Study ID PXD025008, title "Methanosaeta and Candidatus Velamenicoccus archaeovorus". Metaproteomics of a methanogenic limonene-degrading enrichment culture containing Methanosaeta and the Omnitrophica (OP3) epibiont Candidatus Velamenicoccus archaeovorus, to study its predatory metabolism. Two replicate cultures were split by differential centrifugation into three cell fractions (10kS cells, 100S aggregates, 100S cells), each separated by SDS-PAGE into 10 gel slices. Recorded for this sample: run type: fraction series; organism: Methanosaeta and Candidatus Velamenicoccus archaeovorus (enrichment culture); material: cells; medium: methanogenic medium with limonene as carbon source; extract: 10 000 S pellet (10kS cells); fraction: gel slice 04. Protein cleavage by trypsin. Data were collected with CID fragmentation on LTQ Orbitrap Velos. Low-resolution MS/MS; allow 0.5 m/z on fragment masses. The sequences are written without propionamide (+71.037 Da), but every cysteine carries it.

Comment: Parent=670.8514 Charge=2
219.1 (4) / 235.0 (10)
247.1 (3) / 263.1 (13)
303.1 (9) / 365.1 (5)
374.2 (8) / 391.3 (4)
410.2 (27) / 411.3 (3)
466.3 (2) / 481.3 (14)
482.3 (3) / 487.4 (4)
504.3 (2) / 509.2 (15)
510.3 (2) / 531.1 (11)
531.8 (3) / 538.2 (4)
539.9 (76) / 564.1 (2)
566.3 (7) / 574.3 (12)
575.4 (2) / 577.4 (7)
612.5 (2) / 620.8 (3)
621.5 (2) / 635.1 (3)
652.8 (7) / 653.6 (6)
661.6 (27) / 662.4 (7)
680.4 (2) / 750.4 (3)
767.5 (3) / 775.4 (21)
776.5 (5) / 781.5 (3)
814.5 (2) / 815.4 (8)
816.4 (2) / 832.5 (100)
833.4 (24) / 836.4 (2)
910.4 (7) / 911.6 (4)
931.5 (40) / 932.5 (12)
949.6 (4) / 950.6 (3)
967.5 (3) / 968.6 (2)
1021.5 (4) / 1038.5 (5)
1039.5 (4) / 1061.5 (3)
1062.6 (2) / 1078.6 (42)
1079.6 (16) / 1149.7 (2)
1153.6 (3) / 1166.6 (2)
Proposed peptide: YVFVGNSSLAGAR
Assignment confidence: confident
Runners-up: none
Formula: C60H93N17O18; Intensity explained: 81%; Bonds covered: 10 of 12; Observed mass: 1339.688 Da; Residues the ladder does not order: Y1-V2, G11-A12
Interpreted peaks: 832.5 y9, 539.9 y11++, 1078.6 y11, 931.5 y10, 410.2 b3, 833.4 y9 isotope, 775.4 y8, 1079.6 y11 isotope, 509.2 b4, 481.3 a4, 263.1 b2, 574.3 y6, 932.5 y10 isotope, 235.0 a2, 303.1 y3, 815.4 y9-NH3, 374.2 y4, 566.3 b5, 1038.5 b10, 776.5 y8 isotope, 949.6 b9-H2O, 1039.5 b10 isotope, 1021.5 b10-NH3, 538.2 a5, 487.4 y5, 411.3 b3 isotope, 750.4 b7-NH3, 967.5 b9, 1061.5 y11-NH3, 767.5 b7, 816.4 y9-NH3 isotope, 510.3 b4 isotope, 836.4 b8-H2O, 680.4 b6, 1166.6 b12, 466.3 y10++, 1062.6 y11-NH3 isotope, 968.6 b9 isotope, 575.4 y6 isotope